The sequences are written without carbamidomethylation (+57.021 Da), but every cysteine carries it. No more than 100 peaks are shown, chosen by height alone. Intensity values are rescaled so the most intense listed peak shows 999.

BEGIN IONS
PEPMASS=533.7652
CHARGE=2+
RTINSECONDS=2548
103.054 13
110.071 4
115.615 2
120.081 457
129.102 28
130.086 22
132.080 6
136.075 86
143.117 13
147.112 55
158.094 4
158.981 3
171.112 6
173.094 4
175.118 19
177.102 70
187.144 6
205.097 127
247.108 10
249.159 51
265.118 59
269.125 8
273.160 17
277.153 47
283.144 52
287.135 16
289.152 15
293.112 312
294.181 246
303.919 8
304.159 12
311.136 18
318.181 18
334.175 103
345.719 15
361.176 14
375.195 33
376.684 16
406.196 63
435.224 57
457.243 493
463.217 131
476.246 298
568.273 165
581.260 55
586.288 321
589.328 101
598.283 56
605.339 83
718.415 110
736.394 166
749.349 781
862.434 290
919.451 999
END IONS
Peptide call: FGLYEYFK
ID confidence: 99%
Close rivals: none close
Modifications: none
Elemental formula: C55H71N9O13
Matched intensity: 81%
Bonds covered: 7 of 7
Protein: Mitochondrial phosphate carrier protein (PPAR00522_LOCUS16904, A0A7S0V9K2)
Measured neutral mass: 1065.516 Da
Matched peaks: 919.451 y7, 749.349 y5, 457.243 y3, 120.081 imm. F, 586.288 y4, 293.112 YE internal, 862.434 y6, 294.181 y2, 568.273 y4-H2O, 463.217 GLYE internal, 205.097 b2, 334.175 GLY internal, 136.075 imm. Y, 177.102 a2, 406.196 LYE internal, 265.118 YE-CO internal, 147.112 y1, 283.144 YF-CO internal, 277.153 y2-NH3, 129.102 y1-H2O, 130.086 y1-NH3, 311.136 YF internal, 318.181 b3, 143.117 GL-CO internal, 171.112 GL internal

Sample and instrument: Sample species: Polytomella sp. SAG 198.80. Sample conditions: strain: SAG 198.80; material: cells; medium: HBP medium with butyrate (1 gC/L); time: exponential growth phase. The peptides result from digestion with trypsin. Data acquired on Q Exactive HF.